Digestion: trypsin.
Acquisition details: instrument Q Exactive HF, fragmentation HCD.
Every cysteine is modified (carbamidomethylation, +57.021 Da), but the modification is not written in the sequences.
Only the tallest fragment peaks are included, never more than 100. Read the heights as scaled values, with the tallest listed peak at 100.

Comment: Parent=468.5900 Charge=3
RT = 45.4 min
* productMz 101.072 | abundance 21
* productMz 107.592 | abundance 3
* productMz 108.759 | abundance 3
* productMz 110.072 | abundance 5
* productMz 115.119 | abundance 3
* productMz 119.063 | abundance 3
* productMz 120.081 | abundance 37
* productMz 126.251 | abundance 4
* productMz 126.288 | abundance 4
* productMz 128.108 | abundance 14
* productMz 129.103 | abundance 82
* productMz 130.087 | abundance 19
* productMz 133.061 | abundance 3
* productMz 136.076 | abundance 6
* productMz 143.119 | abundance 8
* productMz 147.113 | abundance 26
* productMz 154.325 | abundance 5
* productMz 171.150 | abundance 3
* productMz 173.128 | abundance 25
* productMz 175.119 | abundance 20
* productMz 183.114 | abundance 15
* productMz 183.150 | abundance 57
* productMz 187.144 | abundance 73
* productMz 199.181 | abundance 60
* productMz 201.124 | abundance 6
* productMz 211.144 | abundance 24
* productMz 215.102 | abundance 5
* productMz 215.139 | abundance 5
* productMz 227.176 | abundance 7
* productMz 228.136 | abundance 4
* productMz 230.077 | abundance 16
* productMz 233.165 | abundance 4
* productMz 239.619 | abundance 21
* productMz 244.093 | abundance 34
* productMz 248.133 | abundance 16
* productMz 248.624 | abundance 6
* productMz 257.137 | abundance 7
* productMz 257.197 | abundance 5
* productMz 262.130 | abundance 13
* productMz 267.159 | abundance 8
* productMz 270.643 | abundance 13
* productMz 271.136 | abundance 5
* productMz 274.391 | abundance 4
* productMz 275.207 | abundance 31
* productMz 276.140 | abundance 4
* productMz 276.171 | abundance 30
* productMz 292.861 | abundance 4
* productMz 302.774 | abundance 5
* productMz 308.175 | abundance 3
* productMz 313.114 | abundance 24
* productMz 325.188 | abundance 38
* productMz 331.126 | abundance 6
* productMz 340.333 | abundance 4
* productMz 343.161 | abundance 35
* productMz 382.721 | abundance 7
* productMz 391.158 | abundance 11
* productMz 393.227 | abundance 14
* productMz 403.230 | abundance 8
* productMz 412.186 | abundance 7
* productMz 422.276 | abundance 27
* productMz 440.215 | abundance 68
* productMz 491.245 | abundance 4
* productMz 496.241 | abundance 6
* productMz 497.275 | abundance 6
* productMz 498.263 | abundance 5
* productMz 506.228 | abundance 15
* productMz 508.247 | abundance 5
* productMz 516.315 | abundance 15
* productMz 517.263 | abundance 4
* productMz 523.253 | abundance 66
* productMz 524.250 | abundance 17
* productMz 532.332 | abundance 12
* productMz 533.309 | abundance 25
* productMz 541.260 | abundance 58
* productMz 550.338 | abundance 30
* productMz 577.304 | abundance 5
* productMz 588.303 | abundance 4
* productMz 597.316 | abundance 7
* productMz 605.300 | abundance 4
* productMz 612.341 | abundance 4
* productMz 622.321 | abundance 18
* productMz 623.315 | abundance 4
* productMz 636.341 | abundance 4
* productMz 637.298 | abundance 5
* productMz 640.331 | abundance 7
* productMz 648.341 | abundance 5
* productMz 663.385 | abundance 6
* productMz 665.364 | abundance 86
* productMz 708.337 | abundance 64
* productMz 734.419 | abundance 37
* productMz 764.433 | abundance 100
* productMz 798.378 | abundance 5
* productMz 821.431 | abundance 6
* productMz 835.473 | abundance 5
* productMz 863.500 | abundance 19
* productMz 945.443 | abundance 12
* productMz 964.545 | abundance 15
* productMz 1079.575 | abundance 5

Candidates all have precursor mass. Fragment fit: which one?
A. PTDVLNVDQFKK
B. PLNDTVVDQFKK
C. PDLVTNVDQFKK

Option: B; peptide: PLNDTVVDQFKK.

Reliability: 0.99
Peaks accounted for: Imm-Q (101.072); Imm-F (120.081); y1-H2O (129.103); y1-NH3 (130.087); y1 (147.113); int. TV-CO (173.128); int. TV-H2O (183.114); a2 (183.150); int. TV (201.124); b2 (211.144); int. VD (215.102); int. LN (228.136); int. ND (230.077); int. DQ (244.093); y2-H2O (257.197); y4-NH3++ (267.159); y2 (275.207); int. FK (276.171); int. NDT-H2O (313.114); b3 (325.188); int. NDT (331.126); int. LND (343.161); y6++ (382.721); y3 (422.276); b4 (440.215); b5-H2O (523.253); y4-NH3 (533.309); b5 (541.260); y4 (550.338); y10-H2O++ (588.303); y10++ (597.316); a6 (612.341); b6-H2O (622.321); b6 (640.331); y5-NH3 (648.341); y5 (665.364); y6 (764.433); y7 (863.500); y8 (964.545); y9 (1079.575)